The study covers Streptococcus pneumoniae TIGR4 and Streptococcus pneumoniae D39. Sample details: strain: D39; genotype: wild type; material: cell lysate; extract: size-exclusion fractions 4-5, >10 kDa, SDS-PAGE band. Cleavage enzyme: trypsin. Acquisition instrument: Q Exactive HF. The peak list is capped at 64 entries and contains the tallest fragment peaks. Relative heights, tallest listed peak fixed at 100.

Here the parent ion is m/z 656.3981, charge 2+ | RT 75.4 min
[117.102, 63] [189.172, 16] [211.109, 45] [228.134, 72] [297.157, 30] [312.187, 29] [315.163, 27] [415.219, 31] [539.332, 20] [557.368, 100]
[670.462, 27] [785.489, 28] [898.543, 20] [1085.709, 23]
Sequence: VQSVLDIPLTVK
Confidence: 0.99
PTMs: none
Chemical formula: C60H106N14O18
Monoisotopic mass: 1310.7810 Da
Mass error: +0.5 ppm
Explained intensity: 72%
Species: Streptococcus pneumoniae
Observed mass: 1310.782 Da
Order not fixed by the main ion series: V1-Q2, P8-K12
Fragment assignments: y5 at 557.368 | y6 at 670.462 | y7 at 785.489 | y8 at 898.543 | b2 at 228.134 | b3 at 315.163 | b2-NH3 at 211.109 | b3-H2O at 297.157 | internal SVLD at 415.219